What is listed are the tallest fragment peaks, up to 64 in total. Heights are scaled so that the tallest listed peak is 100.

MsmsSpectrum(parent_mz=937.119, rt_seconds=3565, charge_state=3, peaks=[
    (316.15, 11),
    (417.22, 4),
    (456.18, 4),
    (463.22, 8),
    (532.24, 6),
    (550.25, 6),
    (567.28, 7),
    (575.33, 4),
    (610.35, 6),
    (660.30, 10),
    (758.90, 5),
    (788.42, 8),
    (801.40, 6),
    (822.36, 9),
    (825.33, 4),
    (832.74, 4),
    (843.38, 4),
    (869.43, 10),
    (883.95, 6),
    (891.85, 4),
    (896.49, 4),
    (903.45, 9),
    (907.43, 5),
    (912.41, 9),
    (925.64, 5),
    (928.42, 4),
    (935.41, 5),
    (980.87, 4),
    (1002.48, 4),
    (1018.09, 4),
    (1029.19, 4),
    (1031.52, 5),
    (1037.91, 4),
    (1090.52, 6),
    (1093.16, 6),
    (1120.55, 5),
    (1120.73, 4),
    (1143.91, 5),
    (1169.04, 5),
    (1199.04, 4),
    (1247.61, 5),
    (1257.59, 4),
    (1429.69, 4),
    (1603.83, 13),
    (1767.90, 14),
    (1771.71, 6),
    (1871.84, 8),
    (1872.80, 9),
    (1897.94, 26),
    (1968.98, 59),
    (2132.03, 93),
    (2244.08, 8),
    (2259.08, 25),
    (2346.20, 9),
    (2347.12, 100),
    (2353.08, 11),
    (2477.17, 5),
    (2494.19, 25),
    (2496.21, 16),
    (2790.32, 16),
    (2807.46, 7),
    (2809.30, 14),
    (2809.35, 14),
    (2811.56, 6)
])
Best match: SDLFSQYAMYSTAEALKDSGLELNR
Estimated probability: 90%
Elemental formula: C122H189N31O43S
Monoisotopic mass: 2808.3276 Da
Share of listed intensity explained: 56%
Bonds covered: 11 of 24
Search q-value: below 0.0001
Protein's organism: Chryseobacterium nematophagum
Stretches of unproven order: S1-L3, T12-K17, S19-R25
Interpreted peaks:
b3 316.15
b4 463.22
b5-H2O 532.24
b5 550.25
b6-H2O 660.30
y14²⁺ 758.90
y7 788.42
y16²⁺ 883.95
y8 903.45
b8 912.41
y22²⁺ 1247.61
y15 1603.83
y17 1897.94
y18 1968.98
y19 2132.03
y21 2347.12
y22-NH3 2477.17
y22 2494.19

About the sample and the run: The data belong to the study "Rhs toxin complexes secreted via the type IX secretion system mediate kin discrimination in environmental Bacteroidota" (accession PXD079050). The sample under study is from Chryseobacterium nematophagum. Conditions of this sample: material: culture supernatant (secreted proteins); time: overnight culture; extract: TCA precipitation. The digesting enzyme was trypsin. MS/MS acquired on timsTOF HT.